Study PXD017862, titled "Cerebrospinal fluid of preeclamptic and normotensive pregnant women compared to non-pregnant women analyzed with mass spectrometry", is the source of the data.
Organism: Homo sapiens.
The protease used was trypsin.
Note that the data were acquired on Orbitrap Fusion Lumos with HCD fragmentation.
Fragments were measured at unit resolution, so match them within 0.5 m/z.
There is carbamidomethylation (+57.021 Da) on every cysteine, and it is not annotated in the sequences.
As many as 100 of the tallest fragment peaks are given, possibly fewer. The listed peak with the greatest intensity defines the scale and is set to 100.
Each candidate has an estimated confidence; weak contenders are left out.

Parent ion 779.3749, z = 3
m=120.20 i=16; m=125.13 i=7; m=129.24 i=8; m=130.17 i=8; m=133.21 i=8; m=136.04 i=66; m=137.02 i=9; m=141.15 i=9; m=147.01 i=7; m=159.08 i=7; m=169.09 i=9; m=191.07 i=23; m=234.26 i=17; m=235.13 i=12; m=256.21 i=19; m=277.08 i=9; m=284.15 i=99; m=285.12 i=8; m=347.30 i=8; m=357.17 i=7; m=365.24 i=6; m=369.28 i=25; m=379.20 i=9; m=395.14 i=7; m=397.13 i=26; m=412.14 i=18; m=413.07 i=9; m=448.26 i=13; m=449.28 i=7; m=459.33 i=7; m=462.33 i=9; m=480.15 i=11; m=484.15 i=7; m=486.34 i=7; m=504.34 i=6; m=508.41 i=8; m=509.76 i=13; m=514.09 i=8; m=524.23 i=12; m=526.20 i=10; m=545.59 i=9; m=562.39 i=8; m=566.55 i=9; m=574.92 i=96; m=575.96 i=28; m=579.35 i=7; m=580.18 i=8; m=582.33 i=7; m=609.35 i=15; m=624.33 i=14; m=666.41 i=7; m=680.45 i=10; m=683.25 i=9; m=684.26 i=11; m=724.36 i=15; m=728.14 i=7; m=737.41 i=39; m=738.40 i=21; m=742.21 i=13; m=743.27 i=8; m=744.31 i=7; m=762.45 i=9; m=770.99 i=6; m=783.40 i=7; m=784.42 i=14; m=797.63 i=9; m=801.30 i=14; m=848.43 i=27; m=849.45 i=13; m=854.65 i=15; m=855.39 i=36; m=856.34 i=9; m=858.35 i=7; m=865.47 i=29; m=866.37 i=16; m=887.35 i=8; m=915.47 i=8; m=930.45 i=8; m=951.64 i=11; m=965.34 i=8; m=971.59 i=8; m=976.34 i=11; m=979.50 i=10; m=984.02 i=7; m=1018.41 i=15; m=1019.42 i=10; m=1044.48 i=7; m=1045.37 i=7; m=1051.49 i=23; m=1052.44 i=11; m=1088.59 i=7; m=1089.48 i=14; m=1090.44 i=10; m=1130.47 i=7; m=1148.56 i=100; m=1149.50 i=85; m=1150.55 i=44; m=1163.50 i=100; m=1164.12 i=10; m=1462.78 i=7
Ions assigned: y10 = 1148.56, y10++ = 574.92, y10 13C = 1149.50, Imm-Y = 136.04, y7 = 737.41, b7 = 855.39, y8 = 865.47, y8-NH3 = 848.43, y7++ = 369.28, a2 = 191.07, y9 = 1051.49, y7 13C = 738.40, y2 = 234.26, y8 13C = 866.37, Imm-F = 120.20, b8 = 1018.41, b6-H2O = 724.36, b9 = 1089.48, y11++ = 624.33, y4 = 448.26, b6 = 742.21, y8-NH3 13C = 849.45, y9 13C = 1052.44, y17++ = 979.50, b8 13C = 1019.42, b9 13C = 1090.44, y6 = 680.45, b7 13C = 856.34, b3 = 379.20, b6 13C = 743.27, y5-NH3 = 562.39, y3 = 347.30, y5 = 579.35, Imm-W = 159.08, y1 = 147.01
Candidate sequences:
1) AFCSFQ[Deamidated]IYAVPWQGTMTLSK, 95%
Modifications: deamidation on Q6 | Theoretical neutral mass: 2335.1017 Da | Cleavages seen: 15 of 19 | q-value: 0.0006 | Order taken from the database: A1-C3, S4-Q6